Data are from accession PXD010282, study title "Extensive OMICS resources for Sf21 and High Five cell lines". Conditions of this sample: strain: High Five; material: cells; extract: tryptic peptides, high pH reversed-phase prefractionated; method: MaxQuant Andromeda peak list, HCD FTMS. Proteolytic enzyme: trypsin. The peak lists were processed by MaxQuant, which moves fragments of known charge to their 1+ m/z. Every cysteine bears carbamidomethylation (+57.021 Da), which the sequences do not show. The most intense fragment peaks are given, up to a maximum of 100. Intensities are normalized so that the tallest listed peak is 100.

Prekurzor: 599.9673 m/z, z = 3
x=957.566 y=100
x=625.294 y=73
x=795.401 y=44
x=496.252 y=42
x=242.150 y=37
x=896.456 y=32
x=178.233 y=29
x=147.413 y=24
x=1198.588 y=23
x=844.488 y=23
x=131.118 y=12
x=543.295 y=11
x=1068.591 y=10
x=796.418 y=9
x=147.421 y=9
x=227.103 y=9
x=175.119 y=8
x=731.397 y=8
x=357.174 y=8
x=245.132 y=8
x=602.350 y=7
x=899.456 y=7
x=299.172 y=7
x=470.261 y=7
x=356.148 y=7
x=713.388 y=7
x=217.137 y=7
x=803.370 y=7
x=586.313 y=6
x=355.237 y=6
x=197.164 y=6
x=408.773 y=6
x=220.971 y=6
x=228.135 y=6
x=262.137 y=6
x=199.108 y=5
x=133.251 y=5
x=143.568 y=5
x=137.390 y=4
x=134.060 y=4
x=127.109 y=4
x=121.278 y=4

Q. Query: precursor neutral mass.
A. That works out to 1796.880 Da: (m/z − 1.00728) × 3.

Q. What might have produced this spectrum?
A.
1) MLINAMEVTGIEGTYR (secure)

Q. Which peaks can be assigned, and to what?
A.
y5: 625.29
y7: 795.40
y4: 496.25
y8: 896.46
b5: 543.30
y1: 175.12
b2: 245.13
int(INA): 299.17
a2: 217.14